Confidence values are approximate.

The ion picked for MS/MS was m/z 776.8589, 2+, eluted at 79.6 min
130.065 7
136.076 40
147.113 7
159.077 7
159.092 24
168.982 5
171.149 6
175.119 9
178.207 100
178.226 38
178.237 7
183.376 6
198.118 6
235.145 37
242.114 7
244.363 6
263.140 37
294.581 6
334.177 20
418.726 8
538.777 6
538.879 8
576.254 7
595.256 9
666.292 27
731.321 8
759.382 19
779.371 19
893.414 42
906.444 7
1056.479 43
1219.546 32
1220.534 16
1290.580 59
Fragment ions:
* 136.076 = immonium Y
* 175.119 = y1
* 235.145 = a2
* 263.140 = b2
* 334.177 = b3
* 595.256 = y5
* 666.292 = y6
* 779.371 = y7
* 893.414 = y8
* 1056.479 = y9
* 1219.546 = y10
* 1290.580 = y11
Leading candidate: VYAYYNLAESCTR
Assignment confidence: 0.99
Runners-up: -
PTMs: none
Formula: C69H101N17O22S
Calculated mass: 1551.7028 Da
Matched intensity: 54%
Cleavages seen: 8 of 12

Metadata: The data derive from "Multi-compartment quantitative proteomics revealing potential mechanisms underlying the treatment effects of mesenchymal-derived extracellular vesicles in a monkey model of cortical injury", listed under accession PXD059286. Sample organism: Macaca mulatta. The sample: material: depleted plasma; health: cortical injury of primary motor cortex; time: 14 days after injury (before second infusion). For digestion, trypsin was used. The peptide ions were fragmented by HCD; the mass spectrometer was Orbitrap Fusion Lumos.